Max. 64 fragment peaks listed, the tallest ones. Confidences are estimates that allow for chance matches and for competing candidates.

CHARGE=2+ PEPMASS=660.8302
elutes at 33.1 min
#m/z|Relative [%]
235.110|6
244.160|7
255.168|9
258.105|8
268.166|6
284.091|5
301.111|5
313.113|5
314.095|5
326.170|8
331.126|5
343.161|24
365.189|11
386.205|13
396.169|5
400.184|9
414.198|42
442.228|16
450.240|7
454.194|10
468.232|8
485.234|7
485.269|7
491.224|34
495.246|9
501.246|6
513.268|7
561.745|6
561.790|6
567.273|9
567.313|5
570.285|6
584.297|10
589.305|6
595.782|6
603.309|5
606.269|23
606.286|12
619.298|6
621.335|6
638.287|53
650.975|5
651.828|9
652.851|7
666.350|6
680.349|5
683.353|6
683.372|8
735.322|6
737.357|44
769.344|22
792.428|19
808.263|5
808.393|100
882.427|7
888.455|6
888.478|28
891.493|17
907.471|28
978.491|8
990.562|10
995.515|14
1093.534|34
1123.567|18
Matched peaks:
y5: 491.22
y6 +F: 638.29
y7 +V: 737.36
y8 +A: 808.39
y9 +V: 907.47
y10 +A: 978.49
y11 +D: 1093.53
b3 +LND: 343.16
b4 +A: 414.20
b5 +V: 513.27
b6 +A: 584.30
b7 +V: 683.37
y12-NH3(2+): 595.78
b5-H2O: 495.25
b6-NH3: 567.27
b7-NH3: 666.35
a4: 386.21
a5: 485.27
p-H2O(2+): 651.83
NDAV internal: 400.18
Top candidate: LNDAVAVFGSDGR
Reliability: 99%
Mods: none
Elemental formula: C56H89N17O20
Calculated mass: 1319.6470 Da
Precursor mass error: -0.9 ppm
Explained intensity: 54%
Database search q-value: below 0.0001
From protein: Sensor protein DivL (divL, Q9RQQ9)
Location: 414-426
Protein's organism: Caulobacter vibrioides
Precursor neutral mass: 1319.646 Da
Probably co-isolated: NDTVVLSSGMIGK [z=2] - b3 331.13, y8 792.43, y9 891.49, y10 990.56

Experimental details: Species of origin: Caulobacter vibrioides NA1000. Proteolytic enzyme: trypsin. Instrument used: timsTOF Pro.